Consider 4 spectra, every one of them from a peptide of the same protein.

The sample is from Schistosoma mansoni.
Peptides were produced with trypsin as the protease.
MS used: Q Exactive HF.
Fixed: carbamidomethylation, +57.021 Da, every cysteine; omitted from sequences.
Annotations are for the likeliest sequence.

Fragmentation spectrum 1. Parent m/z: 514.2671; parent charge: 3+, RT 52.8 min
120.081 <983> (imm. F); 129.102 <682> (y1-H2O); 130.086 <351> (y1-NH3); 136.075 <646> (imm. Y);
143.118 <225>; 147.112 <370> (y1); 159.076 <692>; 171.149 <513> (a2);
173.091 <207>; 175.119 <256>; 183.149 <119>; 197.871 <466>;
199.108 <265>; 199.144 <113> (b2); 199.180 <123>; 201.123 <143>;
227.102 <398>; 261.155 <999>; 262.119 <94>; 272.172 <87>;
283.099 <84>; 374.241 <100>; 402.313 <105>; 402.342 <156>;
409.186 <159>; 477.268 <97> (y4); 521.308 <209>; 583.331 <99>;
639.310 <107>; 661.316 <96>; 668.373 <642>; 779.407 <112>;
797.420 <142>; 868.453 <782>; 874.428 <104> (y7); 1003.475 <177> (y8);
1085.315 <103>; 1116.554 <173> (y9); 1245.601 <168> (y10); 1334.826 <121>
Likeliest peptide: VVPELESYFSDKK (prob. 99%)
Likely co-fragmented peptide: SAAEFFNIK, 2+, precursor 513.77. Ions: 159.08 is b2, 374.24 is y3, 521.31 is y4, 668.37 is y5, 797.42 is y6, 868.45 is y7

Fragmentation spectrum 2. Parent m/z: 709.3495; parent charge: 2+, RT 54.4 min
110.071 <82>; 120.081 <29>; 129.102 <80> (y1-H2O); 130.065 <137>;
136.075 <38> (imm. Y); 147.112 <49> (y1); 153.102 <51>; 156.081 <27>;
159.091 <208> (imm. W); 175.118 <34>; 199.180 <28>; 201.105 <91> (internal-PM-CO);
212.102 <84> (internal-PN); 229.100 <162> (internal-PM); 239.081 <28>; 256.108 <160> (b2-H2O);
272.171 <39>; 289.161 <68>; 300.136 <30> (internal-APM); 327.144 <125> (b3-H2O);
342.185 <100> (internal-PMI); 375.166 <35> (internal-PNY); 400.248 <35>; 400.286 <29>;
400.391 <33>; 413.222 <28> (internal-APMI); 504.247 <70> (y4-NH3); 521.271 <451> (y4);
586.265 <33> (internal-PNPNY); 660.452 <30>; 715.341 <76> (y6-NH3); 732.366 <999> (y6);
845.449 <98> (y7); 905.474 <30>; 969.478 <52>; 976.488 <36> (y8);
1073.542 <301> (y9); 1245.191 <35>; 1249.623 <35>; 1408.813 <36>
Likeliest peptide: WSAPMIPNPNYK (prob. 99%)

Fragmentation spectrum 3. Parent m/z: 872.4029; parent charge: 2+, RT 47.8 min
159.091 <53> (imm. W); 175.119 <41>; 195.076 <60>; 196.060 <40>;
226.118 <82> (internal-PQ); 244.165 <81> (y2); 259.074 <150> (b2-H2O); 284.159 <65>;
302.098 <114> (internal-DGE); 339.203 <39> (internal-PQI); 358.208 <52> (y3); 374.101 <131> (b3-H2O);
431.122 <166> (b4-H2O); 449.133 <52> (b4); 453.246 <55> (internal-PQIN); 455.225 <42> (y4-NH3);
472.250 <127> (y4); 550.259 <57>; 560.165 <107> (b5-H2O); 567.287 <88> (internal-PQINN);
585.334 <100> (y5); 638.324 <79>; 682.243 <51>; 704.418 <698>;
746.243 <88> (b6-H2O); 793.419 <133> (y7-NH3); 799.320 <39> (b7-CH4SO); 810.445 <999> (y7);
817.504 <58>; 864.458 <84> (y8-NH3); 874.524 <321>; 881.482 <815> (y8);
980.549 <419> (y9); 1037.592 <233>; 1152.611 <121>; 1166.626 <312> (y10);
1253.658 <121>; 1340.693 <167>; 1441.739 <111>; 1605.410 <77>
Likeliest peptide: EM[+15.9949]DGEWVAPQINNPK (prob. 99%)
Likely co-fragmented peptide: STITSTDYGLPPVVHR, 2+, precursor 871.96. Ions: 175.12 is y1, 704.42 is y6, 817.50 is y7, 874.52 is y8, 1037.59 is y9, 1152.61 is y10, 1253.66 is y11, 1340.69 is y12, 1441.74 is y13

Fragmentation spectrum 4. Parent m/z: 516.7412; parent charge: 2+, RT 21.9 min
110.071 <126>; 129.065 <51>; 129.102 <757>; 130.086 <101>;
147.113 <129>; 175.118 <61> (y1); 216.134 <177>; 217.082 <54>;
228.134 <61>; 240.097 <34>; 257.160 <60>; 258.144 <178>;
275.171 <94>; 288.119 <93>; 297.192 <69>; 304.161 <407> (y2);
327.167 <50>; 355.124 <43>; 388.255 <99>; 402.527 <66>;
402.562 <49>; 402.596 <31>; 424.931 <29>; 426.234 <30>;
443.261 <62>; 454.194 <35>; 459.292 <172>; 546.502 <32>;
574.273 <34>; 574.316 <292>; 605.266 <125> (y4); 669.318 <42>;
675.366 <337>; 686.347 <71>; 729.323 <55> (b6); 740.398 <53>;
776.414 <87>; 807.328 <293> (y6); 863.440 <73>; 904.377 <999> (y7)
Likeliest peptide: KPSDWDER (prob. 99%)
Likely co-fragmented peptide: SKVQQDSTTDALQK, 3+, precursor 516.93. Ions: 147.11 is y1, 216.13 is b2, 275.17 is y2, 388.26 is y3, 443.26 is b4, 459.29 is y4, 574.32 is y5, 675.37 is y6, 686.35 is b6, 776.41 is y7, 863.44 is y8

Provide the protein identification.
SmIrV1 protein (Q04702).

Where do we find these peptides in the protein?
VVPELESYFSDKK (200-212), KPSDWDER (261-268), EMDGEWVAPQINNPK (323-337), WSAPMIPNPNYK (361-372).

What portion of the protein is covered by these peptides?
Of the 582 residues in the protein, the peptides cover 48, or 8%.